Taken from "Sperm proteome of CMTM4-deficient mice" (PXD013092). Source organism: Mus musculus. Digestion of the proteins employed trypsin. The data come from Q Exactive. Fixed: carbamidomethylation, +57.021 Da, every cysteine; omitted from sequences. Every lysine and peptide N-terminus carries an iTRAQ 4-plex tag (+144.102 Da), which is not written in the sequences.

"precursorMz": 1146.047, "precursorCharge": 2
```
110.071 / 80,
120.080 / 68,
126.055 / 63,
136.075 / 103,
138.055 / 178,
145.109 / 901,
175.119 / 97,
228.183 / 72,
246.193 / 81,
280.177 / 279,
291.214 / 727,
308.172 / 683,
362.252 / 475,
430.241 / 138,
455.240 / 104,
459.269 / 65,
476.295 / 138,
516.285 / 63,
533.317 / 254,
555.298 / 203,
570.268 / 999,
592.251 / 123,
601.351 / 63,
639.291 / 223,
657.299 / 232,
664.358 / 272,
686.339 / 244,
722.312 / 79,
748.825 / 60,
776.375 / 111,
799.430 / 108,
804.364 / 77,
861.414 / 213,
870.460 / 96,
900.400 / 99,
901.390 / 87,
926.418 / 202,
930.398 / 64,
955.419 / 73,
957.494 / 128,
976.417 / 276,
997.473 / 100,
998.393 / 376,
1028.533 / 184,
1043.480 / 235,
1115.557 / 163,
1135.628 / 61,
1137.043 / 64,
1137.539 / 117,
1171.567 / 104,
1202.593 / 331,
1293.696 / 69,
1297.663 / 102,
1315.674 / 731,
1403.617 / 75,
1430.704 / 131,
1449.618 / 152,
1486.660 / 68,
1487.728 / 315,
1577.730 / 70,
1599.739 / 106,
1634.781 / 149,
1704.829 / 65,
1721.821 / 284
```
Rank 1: no peptide assigned